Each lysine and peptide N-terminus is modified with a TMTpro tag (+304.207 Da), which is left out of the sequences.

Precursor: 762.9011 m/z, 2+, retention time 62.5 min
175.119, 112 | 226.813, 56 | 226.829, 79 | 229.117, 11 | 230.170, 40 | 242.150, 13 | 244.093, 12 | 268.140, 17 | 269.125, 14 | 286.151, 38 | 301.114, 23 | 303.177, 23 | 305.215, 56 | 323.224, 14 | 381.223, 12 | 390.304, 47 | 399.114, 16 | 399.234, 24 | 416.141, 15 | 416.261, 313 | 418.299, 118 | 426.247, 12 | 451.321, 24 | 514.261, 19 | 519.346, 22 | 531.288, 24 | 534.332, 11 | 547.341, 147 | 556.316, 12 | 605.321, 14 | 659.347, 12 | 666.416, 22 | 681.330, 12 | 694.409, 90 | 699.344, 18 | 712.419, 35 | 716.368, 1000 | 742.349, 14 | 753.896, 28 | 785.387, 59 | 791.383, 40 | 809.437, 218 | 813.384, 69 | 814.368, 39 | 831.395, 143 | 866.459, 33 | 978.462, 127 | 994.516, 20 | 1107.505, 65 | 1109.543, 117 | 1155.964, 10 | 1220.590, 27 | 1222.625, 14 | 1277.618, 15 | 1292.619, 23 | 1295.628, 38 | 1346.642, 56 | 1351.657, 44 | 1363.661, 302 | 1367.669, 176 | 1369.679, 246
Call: LEFN(deam)GQDLQR 0.99
PTMs: deamidation on N4
Molecular formula: C60[13C]7H106N16[15N]2O22
Theoretical neutral mass: 1523.7905 Da
Matched intensity: 68%
Bond coverage: 9 of 9
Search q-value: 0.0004
Measured neutral mass: 1523.788 Da
Order not shown by the fragments: none
Fragment assignments:
y1: 175.119
int. DL: 229.117
int. LQ: 242.150
int. QD: 244.093
y2-NH3: 286.151
int. N(deam)GQ: 301.114
y2: 303.177
whole tag: 305.215
a1: 390.304
y3-NH3: 399.234
int. N(deam)GQD: 416.141
y3: 416.261
b1: 418.299
y4-NH3: 514.261
a2: 519.346
y4: 531.288
b2: 547.341
y5: 659.347
a3: 666.416
b3: 694.409
y6-NH3: 699.344
y6: 716.368
prec-H2O²⁺: 753.896
b4: 809.437
y7-H2O: 813.384
y7-NH3: 814.368
y7: 831.395
b5: 866.459
y8: 978.462
b6: 994.516
y9: 1107.505
b7: 1109.543
b8: 1222.625

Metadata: Digestion of the proteins employed trypsin. Source instrument: Orbitrap Fusion Lumos.